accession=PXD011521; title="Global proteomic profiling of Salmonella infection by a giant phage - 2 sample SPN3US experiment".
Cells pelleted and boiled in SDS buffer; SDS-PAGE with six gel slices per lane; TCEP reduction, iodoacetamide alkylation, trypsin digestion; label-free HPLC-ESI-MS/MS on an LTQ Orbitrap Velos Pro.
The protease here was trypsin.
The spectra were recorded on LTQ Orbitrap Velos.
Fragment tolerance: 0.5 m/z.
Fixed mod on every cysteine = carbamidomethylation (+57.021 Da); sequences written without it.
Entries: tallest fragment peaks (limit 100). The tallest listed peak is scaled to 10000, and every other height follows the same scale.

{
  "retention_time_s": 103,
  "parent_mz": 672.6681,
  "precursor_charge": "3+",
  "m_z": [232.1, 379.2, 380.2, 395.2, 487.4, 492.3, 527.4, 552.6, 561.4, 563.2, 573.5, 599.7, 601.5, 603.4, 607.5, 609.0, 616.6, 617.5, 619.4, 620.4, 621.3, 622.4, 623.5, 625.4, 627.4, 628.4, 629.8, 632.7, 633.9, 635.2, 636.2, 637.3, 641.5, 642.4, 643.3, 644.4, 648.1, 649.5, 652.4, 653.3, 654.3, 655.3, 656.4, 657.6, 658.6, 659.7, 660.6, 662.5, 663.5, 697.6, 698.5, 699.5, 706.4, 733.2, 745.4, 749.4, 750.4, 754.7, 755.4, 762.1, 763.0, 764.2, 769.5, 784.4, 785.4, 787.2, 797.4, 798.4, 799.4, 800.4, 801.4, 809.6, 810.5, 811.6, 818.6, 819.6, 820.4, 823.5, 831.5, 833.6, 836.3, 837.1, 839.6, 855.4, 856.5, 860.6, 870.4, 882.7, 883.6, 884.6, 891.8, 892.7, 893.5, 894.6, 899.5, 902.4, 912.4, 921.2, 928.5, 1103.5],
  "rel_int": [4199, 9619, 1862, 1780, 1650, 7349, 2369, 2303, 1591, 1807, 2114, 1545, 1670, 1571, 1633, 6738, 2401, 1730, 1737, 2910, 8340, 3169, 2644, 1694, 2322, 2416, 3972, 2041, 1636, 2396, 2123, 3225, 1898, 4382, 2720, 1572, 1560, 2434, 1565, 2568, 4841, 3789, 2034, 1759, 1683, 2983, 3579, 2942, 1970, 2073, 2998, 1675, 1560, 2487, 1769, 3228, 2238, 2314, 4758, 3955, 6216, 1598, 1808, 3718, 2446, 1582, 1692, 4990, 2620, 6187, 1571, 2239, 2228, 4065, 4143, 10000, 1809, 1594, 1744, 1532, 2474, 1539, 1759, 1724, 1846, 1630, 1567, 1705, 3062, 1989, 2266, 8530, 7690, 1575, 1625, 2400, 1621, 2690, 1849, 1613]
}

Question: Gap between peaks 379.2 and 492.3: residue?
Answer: The gap amounts to 113.1; the matching residue is leucine or isoleucine (L/I) at residue mass 113.1.

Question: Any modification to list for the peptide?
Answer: None to report.

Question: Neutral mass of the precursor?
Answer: Take the m/z, subtract 1.00728, multiply what remains by 3, and you get 2014.982 Da.

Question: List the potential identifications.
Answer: KVDALDLFADGSYELFGR
Chance of being right: 99%

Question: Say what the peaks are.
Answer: {"y2": 232.1, "y3": 379.2, "y3 isotope": 380.2, "b9++": 487.4, "y4": 492.3, "b5": 527.4, "b11++": 573.5, "y5": 621.3, "y5 isotope": 622.4, "b6": 642.4, "b13++": 698.5, "y13++": 745.4, "b7": 755.4, "b14++": 763.0, "y6": 784.4, "y6 isotope": 785.4, "b15++": 819.6, "b16++": 892.7, "b8": 902.4, "y8": 928.5}

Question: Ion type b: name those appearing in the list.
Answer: b5, b6, b7, b8, b9, b11, b13, b14, b15 and b16.

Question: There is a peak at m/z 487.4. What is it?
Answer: The ion b9++ accounts for m/z 487.4: the first 9 residues (KVDALDLFA), charge 2+.

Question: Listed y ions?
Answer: y2, y3, y4, y5, y6, y8 and y13.

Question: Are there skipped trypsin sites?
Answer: 1 missed: after K1.